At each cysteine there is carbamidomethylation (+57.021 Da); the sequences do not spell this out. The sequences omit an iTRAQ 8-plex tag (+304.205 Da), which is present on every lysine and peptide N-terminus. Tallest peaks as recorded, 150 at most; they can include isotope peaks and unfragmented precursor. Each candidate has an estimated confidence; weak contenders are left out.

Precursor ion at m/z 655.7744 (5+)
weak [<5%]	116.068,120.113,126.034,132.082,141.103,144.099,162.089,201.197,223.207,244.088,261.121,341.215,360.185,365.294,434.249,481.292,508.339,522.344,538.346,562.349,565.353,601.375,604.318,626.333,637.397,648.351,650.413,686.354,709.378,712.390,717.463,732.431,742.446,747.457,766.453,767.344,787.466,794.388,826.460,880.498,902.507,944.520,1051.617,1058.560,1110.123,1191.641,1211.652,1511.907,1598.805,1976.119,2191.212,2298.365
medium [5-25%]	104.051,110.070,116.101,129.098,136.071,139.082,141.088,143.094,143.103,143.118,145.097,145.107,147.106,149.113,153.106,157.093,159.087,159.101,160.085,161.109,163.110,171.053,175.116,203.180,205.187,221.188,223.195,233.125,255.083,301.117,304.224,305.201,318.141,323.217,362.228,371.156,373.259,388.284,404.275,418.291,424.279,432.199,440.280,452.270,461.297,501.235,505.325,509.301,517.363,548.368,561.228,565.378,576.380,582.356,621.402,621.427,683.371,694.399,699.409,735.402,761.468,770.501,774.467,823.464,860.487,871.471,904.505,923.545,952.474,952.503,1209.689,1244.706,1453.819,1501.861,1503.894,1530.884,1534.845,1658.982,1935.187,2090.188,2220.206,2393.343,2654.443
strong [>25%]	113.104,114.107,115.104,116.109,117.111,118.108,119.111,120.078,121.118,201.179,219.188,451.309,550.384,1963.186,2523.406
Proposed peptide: FLEEEVRPLLKPYGNEMAVK, 90%
PTMs: only the fixed ones | Molecular formula: C129[13C]21H244N35[15N]3O40S | Theoretical neutral mass: 3273.8563 Da | Share of listed intensity explained: 36% | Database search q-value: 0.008 | Source protein: Adenylosuccinate lyase (Adsl, P54822) | Residues: 460-479 | Order taken from the database: F1-E3, V6-L10, P12-E16
Peak annotations: 451.309: y1+, 550.384: y2+, 621.427: y3+, 694.399: b3+, 823.464: b4+, 952.503: b5+, 1530.884: b10+, 1963.186: b11+, 2523.406: b16+, 2654.443: b17+, 424.279: a1+, 1935.187: a11+, 561.228: internal PYGNE, 104.051: M immonium, 113.104: reporter, 114.107: reporter, 115.104: reporter, 116.101: reporter, 116.109: reporter, 117.111: reporter, 118.108: reporter, 119.111: reporter, 120.113: reporter, 121.118: reporter

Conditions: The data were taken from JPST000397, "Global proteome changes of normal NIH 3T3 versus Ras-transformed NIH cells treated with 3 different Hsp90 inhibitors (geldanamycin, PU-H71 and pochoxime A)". Species sampled: Mus musculus. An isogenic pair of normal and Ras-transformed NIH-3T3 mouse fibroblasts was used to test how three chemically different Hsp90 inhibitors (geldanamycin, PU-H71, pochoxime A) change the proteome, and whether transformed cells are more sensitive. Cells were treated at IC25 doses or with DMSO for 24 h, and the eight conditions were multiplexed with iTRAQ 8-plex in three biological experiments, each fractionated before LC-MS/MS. Experimental condition: material: cultured fibroblast cells; time: 24 h treatment; medium: DMEM with 10% fetal bovine serum; mixed in run: normal NIH-3T3 and Ras-transformed NIH-3T3 cells treated with vehicle (DMSO), geldanamycin, PU-H71 or pochoxime A. enzyme=trypsin. MS used: TripleTOF 5600.